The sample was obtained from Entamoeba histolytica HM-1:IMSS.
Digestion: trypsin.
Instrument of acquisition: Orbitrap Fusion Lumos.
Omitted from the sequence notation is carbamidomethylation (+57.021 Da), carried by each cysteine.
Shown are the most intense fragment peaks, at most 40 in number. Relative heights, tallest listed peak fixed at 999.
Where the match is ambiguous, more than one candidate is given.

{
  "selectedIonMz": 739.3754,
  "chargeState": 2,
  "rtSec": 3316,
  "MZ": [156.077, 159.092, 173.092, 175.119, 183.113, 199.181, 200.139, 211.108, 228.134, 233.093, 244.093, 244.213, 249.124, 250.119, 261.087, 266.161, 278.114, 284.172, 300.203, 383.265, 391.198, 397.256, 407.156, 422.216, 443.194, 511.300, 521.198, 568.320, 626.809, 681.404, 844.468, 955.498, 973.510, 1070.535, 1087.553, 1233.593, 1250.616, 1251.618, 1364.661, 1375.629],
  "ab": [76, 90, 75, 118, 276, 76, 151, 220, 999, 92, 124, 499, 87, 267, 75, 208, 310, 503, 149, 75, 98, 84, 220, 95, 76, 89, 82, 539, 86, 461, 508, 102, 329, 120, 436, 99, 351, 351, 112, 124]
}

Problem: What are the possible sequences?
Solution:
1) INYNEYLGNIHK, probability 99%

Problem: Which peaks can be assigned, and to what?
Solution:
  200.139 a2
  211.108 b2-NH3
  228.134 b2
  244.093 internal NE
  250.119 internal NY-CO
  266.161 y2-H2O
  278.114 internal NY
  284.172 y2
  391.198 b3
  397.256 y3
  407.156 internal YNE
  422.216 internal GNIH
  511.300 y4
  521.198 internal NYNE
  568.320 y5
  681.404 y6
  844.468 y7
  955.498 y8-H2O
  973.510 y8
  1070.535 y9-NH3
  1087.553 y9
  1233.593 y10-NH3
  1250.616 y10
  1251.618 y10 iso1
  1364.661 y11

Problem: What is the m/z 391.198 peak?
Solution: m/z 391.198 is due to b3, that is, the first 3 residues (INY), charge 1+.

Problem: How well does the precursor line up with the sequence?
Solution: Error +0.1 ppm vs. calculated m/z 739.3753.